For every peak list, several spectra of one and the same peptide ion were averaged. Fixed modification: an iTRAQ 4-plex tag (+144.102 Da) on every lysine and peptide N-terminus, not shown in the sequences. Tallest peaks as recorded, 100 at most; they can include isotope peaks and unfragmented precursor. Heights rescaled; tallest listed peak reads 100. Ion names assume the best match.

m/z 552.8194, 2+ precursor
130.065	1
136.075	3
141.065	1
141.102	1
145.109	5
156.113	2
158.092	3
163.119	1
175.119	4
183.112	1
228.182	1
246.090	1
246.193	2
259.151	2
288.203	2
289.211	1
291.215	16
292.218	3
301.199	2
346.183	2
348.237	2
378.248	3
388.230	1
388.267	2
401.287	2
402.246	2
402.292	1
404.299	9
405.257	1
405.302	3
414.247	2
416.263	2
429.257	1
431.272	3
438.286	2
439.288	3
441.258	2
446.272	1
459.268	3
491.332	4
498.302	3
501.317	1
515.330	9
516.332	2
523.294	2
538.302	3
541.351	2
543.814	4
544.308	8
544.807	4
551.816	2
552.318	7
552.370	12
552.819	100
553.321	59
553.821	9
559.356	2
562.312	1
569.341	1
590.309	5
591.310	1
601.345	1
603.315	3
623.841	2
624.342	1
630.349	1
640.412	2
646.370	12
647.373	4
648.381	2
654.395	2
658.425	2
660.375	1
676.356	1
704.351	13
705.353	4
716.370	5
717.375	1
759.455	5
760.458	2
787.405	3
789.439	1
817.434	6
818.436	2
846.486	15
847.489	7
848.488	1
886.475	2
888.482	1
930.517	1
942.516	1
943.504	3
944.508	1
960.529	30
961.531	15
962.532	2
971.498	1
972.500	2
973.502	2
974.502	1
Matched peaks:
mz,ion
175.119,y1
288.203,y2
401.287,y3
515.330,y4
646.370,y5
759.455,y6
846.486,y7
259.151,b1
346.183,b2
459.268,b3
590.309,b4
704.351,b5
817.434,b6
930.517,b7
158.092,y1-NH3
498.302,y4-NH3
441.258,b3-H2O
431.272,a3
562.312,a4
676.356,a5
789.439,a6
543.814,parent-H2O^2
544.308,parent-NH3^2
552.819,parent^2
145.109,tag ion
402.292,y3+i
516.332,y4+i
544.807,parent-NH3^2+i
553.321,parent^2+i
553.821,parent^2+2i
591.310,b4+i
647.373,y5+i
648.381,y5+2i
705.353,b5+i
760.458,y6+i
818.436,b6+i
847.489,y7+i
848.488,y7+2i
Potential peptides:
* NSLMNLLR (confidence 99%)
Mods: only the fixed ones
Theoretical neutral mass: 1103.6243 Da

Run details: In terms of species, the sample is from Plasmodium falciparum. Peptide fragmentation: HCD.